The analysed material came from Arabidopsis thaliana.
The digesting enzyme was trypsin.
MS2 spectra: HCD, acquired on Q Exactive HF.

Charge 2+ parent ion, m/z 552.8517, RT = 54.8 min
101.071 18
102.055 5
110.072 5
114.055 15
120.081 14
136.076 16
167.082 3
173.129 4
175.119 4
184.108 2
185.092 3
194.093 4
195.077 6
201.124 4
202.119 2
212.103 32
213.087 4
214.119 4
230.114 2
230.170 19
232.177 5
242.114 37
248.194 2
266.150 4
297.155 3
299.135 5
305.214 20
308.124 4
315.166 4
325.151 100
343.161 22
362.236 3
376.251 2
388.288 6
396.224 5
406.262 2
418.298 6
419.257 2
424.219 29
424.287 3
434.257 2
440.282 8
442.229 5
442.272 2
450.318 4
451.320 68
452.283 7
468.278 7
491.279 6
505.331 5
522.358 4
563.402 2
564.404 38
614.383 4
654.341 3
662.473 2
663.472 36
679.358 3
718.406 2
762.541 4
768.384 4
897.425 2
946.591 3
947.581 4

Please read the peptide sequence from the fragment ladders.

The precursor at m/z 552.8517 with charge 2+ has a neutral mass of 1103.689 Da.

The y series goes from the C-terminus, and its starting value is water plus a proton (19.018):
y1 451.320: +432.302 = K(+304.21)
y2 564.404: +113.084 = L/I
y3 663.472: +99.068 = V
y4 762.541: +99.069 = V
Intact peptide (MH+) less the final y ion: 342.16 = an unassigned stretch

The b-ion series, read from the N-terminus, with a start of 1.007 (one proton):
b1 114.055: +113.048 = A with the terminal +42.01
b2 242.114: +128.059 = Q
b3 343.161: +101.047 = T
b4 442.229: +99.068 = V
Remainder from the last b ion to MH+ minus water: 644.46 = an unassigned stretch

Calculated mass 1103.688 Da; matched peptide [Acetyl]-AQTVVLK[TMTpro]. The masses do not tell L from I, so that choice is not read from the ladders.

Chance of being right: 99%
Peak labels:
* 101.071 = Q immonium
* 114.055 = b1
* 173.129 = TV-CO internal
* 201.124 = TV internal
* 202.119 = QT-CO internal
* 212.103 = QT-H2O internal
* 214.119 = a2
* 230.114 = QT internal
* 242.114 = b2
* 305.214 = intact tag
* 315.166 = a3
* 325.151 = b3-H2O
* 343.161 = b3
* 424.219 = b4-H2O
* 442.229 = b4
* 451.320 = y1
* 564.404 = y2
* 663.472 = y3
* 762.541 = y4